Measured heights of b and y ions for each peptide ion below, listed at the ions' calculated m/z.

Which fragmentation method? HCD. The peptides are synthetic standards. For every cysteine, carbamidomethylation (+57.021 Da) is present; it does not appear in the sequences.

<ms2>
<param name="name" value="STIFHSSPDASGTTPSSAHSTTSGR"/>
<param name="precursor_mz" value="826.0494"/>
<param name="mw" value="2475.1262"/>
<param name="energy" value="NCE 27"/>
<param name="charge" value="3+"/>
<mz_values>189.087 232.140 302.171 319.172 373.183 408.702 420.220 449.239 452.218 486.725 495.734 521.268 522.243 544.260 565.759 586.298 594.270 594.784 608.300 644.794 645.308 673.330 673.818 695.318 717.334 743.844 745.359 752.853 760.362 787.360 810.366 816.396 858.893 902.409 903.428 934.924 945.925 972.442 978.440 990.460 1014.454 1043.479 1087.513 1087.989 1130.511 1144.531 1187.533 1188.560 1288.580 1289.608 1346.630 1389.628 1433.661 1619.726 1731.782</mz_values>
<intensity_values>3 2 12 4 13 3 5 6 6 3 3 8 5 97 4 25 7 27 21 7 10 19 12 4 7 3 26 19 18 2 4 12 49 29 20 8 49 8 4 10 33 12 100 9 10 3 7 16 6 6 5 16 2 2 3</intensity_values>
<ion>"b2" "y2" "b3" "y3" "y7^2" "y8^2" "y4" "b4" "y9^2" "b9^2" "y10^2" "y5" "b10^2" "y11^2" "b11^2" "b5" "b12^2" "y12^2" "y6" "b13^2" "y13^2" "b6" "y14^2" "b14^2" "y15^2" "b15^2" "y7" "y16^2" "b7" "b16^2" "y17^2" "y8" "y18^2" "y19^2" "y9" "b19^2" "y20^2" "b9" "b20^2" "y10" "y21^2" "b10" "y11" "y22^2" "b11" "y23^2" "b12" "y12" "b13" "y13" "y14" "b14" "y15" "y17" "b18"</ion>
</ms2>

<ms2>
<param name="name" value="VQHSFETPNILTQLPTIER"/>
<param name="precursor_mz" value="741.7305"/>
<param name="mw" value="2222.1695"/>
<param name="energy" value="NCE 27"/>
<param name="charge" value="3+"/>
<mz_values>175.119 228.134 304.162 308.177 364.719 365.193 452.225 463.722 479.272 518.293 520.743 577.285 599.294 615.346 633.828 684.351 697.904 728.430 748.381 804.923 829.384 856.489 957.536 1040.480 1070.620 1153.564 1183.704 1266.648</mz_values>
<intensity_values>3 2 3 8 1 4 1 3 4 3 24 36 2 100 14 13 3 28 7 7 19 33 57 26 24 18 2 9</intensity_values>
<ion>"y1" "b2" "y2" "y5^2" "y6^2" "b3" "b4" "b8^2" "y8^2" "y4" "b9^2" "b10^2" "b5" "y5" "b11^2" "b12^2" "y12^2" "y6" "b13^2" "b14^2" "b7" "y7" "y8" "b9" "y9" "b10" "y10" "b11"</ion>
</ms2>

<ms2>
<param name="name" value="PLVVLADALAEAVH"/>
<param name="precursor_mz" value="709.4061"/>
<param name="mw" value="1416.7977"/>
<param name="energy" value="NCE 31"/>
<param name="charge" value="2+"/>
<mz_values>156.077 211.144 255.145 310.213 326.182 409.281 455.225 522.365 526.262 593.402 639.346 708.429 710.383 779.466 825.410 892.550 896.447 963.587 1009.531 1092.630 1108.600 1163.667 1207.668 1320.752</mz_values>
<intensity_values>33 100 10 98 12 51 10 16 16 8 9 5 13 5 20 4 42 2 36 1 29 2 18 3</intensity_values>
<ion>"y1" "b2" "y2" "b3" "y3" "b4" "y4" "b5" "y5" "b6" "y6" "b7" "y7" "b8" "y8" "b9" "y9" "b10" "y10" "b11" "y11" "b12" "y12" "y13"</ion>
</ms2>

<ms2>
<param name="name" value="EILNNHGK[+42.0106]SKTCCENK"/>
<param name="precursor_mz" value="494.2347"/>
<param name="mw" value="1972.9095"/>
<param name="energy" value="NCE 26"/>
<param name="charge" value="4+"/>
<mz_values>147.113 261.156 464.212 502.226 540.240 550.229 571.928 577.935 615.630 695.814 710.260 752.835 811.307</mz_values>
<intensity_values>3 5 2 11 71 5 6 100 2 8 4 2 2</intensity_values>
<ion>"y1" "y2" "y11^3" "y12^3" "y13^3" "y4" "b14^3" "y14^3" "y15^3" "y11^2" "y5" "y12^2" "y6"</ion>
</ms2>

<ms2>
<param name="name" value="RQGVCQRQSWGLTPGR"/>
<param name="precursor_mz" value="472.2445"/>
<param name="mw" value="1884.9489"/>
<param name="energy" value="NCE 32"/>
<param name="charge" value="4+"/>
<mz_values>165.100 175.119 215.624 232.140 272.166 285.167 329.193 342.188 393.716 429.230 430.241 441.257 443.227 448.551 507.257 519.928 543.325 550.773 552.279 571.286 600.346 643.342 643.812 672.323 723.357 728.865 779.389 786.426</mz_values>
<intensity_values>18 21 7 9 3 3 87 8 10 1 33 7 8 1 8 7 8 27 2 1 22 2 10 100 2 25 3 3</intensity_values>
<ion>"y3^2" "y1" "y4^2" "y2" "y5^2" "b2" "y3" "b3" "y7^2" "y11^3" "y4" "b4" "b7^2" "b11^3" "b8^2" "b13^3" "y5" "b9^2" "b14^3" "b15^3" "y6" "y11^2" "b10^2" "b11^2" "y12^2" "b12^2" "b13^2" "y7"</ion>
</ms2>

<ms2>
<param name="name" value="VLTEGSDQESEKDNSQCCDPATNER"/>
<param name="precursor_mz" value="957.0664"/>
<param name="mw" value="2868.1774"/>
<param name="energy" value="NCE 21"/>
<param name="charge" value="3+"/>
<mz_values>213.160 314.207 418.204 443.250 519.252 561.719 669.264 687.342 802.369 847.846 874.384 912.368 954.400 955.884 959.432 962.400 1020.405 1084.434 1091.929 1122.430 1141.948 1185.464 1213.975 1278.496 1329.020</mz_values>
<intensity_values>78 33 11 22 11 22 11 89 22 22 22 11 11 33 11 22 22 22 44 33 22 22 78 44 100</intensity_values>
<ion>"b2" "b3" "y3" "b4" "y4" "y9^2" "y11^2" "y6" "y7" "y14^2" "b16^2" "y15^2" "b17^2" "y16^2" "b9" "y8" "y17^2" "y18^2" "b19^2" "y9" "y19^2" "y20^2" "y21^2" "y22^2" "y23^2"</ion>
</ms2>

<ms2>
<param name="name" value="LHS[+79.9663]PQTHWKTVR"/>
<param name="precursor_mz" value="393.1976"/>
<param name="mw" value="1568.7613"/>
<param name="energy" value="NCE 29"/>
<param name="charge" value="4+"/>
<mz_values>175.119 188.121 251.150 274.187 345.208 375.235 384.881 413.738 418.149 464.262 486.233 503.330 528.291 576.817 598.274 689.409</mz_values>
<intensity_values>100 4 61 43 18 66 17 51 16 42 21 55 6 16 9 75</intensity_values>
<ion>"y1" "y3^2" "b2" "y2" "y5^2" "y3" "y9^3" "y6^2" "b3" "y7^2" "y11^3" "y4" "y8^2" "y9^2" "b9^2" "y5"</ion>
</ms2>

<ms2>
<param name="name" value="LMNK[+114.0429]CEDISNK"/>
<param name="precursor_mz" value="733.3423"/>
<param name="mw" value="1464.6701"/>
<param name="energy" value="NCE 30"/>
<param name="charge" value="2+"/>
<mz_values>147.113 245.132 261.156 348.188 359.175 461.272 554.259 576.299 601.313 611.280 676.800 705.341 865.372 890.386 1005.413 1107.510 1118.497 1205.529 1221.553 1352.593</mz_values>
<intensity_values>20 31 28 71 13 38 37 20 16 80 53 32 100 4 18 41 17 12 54 5</intensity_values>
<ion>"y1" "b2" "y2" "y3" "b3" "y4" "y8^2" "y5" "b4" "y9^2" "y10^2" "y6" "y7" "b6" "b7" "y8" "b8" "b9" "y9" "y10"</ion>
</ms2>

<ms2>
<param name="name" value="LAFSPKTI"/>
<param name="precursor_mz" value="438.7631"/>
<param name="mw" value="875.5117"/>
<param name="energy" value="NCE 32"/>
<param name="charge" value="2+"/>
<mz_values>132.102 185.128 229.652 233.150 332.197 361.245 419.229 458.297 545.329 692.398 745.424 763.435</mz_values>
<intensity_values>7 57 4 9 3 18 1 100 35 21 6 22</intensity_values>
<ion>"y1" "b2" "y4^2" "y2" "b3" "y3" "b4" "y4" "y5" "y6" "b7" "y7"</ion>
</ms2>

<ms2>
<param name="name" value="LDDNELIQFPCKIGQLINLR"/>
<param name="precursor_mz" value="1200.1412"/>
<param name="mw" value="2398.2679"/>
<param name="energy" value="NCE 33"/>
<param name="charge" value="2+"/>
<mz_values>175.119 288.203 344.145 402.246 458.188 515.330 587.231 628.414 656.382 700.315 729.916 756.473 793.945 813.494 850.487 907.029 926.578 941.457 971.551 1028.572 1054.673 1086.086 1088.526 1214.704 1311.757 1458.825 1586.884 1699.968</mz_values>
<intensity_values>9 4 3 12 5 8 38 7 10 24 6 3 4 30 8 8 13 6 3 10 7 8 6 7 100 30 21 6</intensity_values>
<ion>"y1" "y2" "b3" "y3" "b4" "y4" "b5" "y5" "y11^2" "b6" "y12^2" "y6" "y13^2" "y7" "y14^2" "y15^2" "y8" "b8" "y16^2" "y17^2" "y9" "y18^2" "b9" "y10" "y11" "y12" "y13" "y14"</ion>
</ms2>

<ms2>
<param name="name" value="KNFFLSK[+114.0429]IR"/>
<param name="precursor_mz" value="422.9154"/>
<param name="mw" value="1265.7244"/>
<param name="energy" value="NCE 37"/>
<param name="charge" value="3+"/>
<mz_values>175.119 243.145 288.203 390.214 530.341 537.282 617.373 650.366 730.457 737.398 877.525 1024.594</mz_values>
<intensity_values>36 14 46 28 29 26 100 3 16 1 3 6</intensity_values>
<ion>"y1" "b2" "y2" "b3" "y3" "b4" "y4" "b5" "y5" "b6" "y6" "y7"</ion>
</ms2>

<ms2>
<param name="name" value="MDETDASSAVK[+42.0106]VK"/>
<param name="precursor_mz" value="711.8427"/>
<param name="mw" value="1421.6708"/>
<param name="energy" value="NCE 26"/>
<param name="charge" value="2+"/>
<mz_values>147.113 246.181 247.075 376.117 416.287 477.165 515.355 524.288 586.392 588.809 592.192 646.322 663.229 673.424 750.261 760.456 831.493 908.330 946.520 1007.399 1047.568 1176.611 1291.638</mz_values>
<intensity_values>17 13 58 41 37 17 18 3 20 5 18 1 10 49 5 100 65 2 83 3 69 28 22</intensity_values>
<ion>"y1" "y2" "b2" "b3" "y3" "b4" "y4" "y10^2" "y5" "y11^2" "b5" "y12^2" "b6" "y6" "b7" "y7" "y8" "b9" "y9" "b10" "y10" "y11" "y12"</ion>
</ms2>